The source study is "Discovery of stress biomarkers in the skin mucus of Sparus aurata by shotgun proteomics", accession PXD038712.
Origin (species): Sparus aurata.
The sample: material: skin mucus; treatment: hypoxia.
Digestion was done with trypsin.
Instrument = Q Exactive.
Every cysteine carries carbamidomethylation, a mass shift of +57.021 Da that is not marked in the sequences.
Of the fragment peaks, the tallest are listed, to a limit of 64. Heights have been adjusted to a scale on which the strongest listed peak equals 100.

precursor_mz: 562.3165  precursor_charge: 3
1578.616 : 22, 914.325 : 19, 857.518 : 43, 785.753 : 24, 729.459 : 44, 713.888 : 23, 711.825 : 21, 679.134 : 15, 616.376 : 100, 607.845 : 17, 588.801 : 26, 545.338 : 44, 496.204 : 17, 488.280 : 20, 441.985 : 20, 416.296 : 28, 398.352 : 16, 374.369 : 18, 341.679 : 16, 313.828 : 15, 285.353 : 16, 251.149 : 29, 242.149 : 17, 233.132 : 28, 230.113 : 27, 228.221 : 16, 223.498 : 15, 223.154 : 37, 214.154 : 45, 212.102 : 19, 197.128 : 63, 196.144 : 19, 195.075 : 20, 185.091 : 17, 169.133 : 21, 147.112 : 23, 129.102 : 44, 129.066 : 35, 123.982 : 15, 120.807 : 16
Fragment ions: y1-H2O at 129.102 | y1 at 147.112 | a2 at 214.154 | b2 at 242.149 | y3 at 416.296 | y4 at 545.338 | y10++ at 607.845 | y5 at 616.376 | y12-NH3++ at 713.888 | y6 at 729.459 | y7 at 857.518
Rank 1: QIQTQTQQLAELRK (prob. 99%)
Mods: none
Precursor mass error: +0.5 ppm
Share of listed intensity explained: 40%
Cleavages seen: 8 of 13
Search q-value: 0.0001
Protein match: Myosin-10-like (myh14, A0A671X9Y8)
Taxon: Sparus aurata
Measured neutral mass: 1683.928 Da
Order not shown by the fragments: Q1-I2, Q3-T4, Q5-Q7, L12-R13